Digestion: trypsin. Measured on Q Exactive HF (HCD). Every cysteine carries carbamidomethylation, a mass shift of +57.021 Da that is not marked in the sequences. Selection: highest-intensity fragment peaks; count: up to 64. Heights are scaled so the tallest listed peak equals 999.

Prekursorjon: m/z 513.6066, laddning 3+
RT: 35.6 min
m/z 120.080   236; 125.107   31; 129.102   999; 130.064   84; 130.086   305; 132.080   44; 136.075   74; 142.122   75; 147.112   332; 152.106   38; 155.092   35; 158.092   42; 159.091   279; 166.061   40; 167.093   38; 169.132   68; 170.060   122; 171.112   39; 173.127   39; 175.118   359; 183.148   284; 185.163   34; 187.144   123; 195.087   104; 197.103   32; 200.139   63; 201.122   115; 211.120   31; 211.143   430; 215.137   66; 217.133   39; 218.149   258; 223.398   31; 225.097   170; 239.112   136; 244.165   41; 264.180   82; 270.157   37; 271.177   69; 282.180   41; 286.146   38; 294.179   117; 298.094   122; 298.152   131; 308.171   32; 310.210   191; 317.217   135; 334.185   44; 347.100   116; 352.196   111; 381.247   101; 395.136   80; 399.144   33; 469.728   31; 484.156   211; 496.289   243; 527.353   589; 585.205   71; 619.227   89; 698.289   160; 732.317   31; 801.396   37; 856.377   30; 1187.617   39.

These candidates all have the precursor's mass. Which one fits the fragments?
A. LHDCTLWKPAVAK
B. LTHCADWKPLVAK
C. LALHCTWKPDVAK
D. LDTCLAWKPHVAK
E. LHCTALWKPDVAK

B
Matched b and y ions by option: 3 for A, 9 for B, 4 for C, 3 for D and 3 for E.

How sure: very strong
Ions assigned: y1-H2O = 129.102; y5 = 527.353; y1 = 147.112; y1-NH3 = 130.086; imm. W = 159.091; y2 = 218.149; int. HCAD = 484.156; int. PLV = 310.210; b6 = 698.289; y3 = 317.217; a2 = 187.144; int. CAD = 347.100; y2-NH3 = 201.122; b3 = 352.196; int. PLVA = 381.247; y5^2 = 264.180; b2 = 215.137; y2-H2O = 200.139; b3-H2O = 334.185; y10 = 1187.617; int. THC = 399.144